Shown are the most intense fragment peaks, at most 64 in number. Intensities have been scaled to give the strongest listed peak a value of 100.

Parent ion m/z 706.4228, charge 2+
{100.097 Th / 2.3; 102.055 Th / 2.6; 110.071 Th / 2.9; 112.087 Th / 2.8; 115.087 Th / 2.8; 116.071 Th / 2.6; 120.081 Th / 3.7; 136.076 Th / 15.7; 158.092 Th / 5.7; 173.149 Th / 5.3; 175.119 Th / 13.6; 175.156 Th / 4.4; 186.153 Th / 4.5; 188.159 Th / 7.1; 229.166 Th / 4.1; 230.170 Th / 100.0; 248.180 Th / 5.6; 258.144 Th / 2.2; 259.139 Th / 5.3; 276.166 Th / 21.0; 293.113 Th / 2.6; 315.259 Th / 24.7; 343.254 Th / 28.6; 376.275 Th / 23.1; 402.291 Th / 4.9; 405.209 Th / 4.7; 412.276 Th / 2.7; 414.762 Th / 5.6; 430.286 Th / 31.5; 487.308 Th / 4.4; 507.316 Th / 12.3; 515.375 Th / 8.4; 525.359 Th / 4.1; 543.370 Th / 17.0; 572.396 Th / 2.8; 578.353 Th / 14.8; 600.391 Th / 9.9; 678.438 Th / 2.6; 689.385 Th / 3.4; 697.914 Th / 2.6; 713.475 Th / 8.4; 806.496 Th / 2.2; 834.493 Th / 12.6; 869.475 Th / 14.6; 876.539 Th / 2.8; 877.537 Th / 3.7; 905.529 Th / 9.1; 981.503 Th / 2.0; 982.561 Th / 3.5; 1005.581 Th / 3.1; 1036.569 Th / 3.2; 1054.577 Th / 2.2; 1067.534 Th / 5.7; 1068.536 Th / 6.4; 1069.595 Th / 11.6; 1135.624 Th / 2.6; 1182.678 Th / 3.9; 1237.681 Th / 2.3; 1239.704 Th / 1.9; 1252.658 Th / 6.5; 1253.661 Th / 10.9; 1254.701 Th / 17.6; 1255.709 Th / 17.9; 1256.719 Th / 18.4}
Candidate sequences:
1. [+229.1629]-LSIYQAMK[+229.1629] - uncertain, 50%
2. [+229.1629]-ISIYQAMK[+229.1629] - uncertain, 50%
The sequence fits with Ile and with Leu.
Fragment annotation for the first candidate:
immonium Y: 136.076
tag ion: 230.170
a1: 315.259
b1: 343.254
y1: 376.275
a2: 402.291
b2-H2O: 412.276
b2: 430.286
y2: 507.316
a3: 515.375
b3-H2O: 525.359
b3: 543.370
y3: 578.353
y4-NH3: 689.385
precursor-NH3 2+: 697.914
a5: 806.496
b5: 834.493
y5: 869.475
a6: 877.537
b6: 905.529
y6: 982.561
b7: 1036.569
y7: 1069.595
Probably co-isolated: [+229.1629]-ISGLIYEETR/2 at m/z 705.40, with y1 175.119, y2 276.166, y3 405.209, b3 487.308, b4 600.391, b5 713.475, b6 876.539, b7 1005.581, y9 1067.534

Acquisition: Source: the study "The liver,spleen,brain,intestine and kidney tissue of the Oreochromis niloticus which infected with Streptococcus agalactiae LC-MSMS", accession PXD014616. Source species: Oreochromis niloticus niloticus. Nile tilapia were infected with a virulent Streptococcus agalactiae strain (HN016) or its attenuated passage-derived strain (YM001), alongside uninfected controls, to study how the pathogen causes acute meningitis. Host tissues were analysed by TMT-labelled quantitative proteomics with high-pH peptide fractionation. The sample: fraction: 10. Digest: trypsin. Note that the data were acquired on Q Exactive with HCD fragmentation.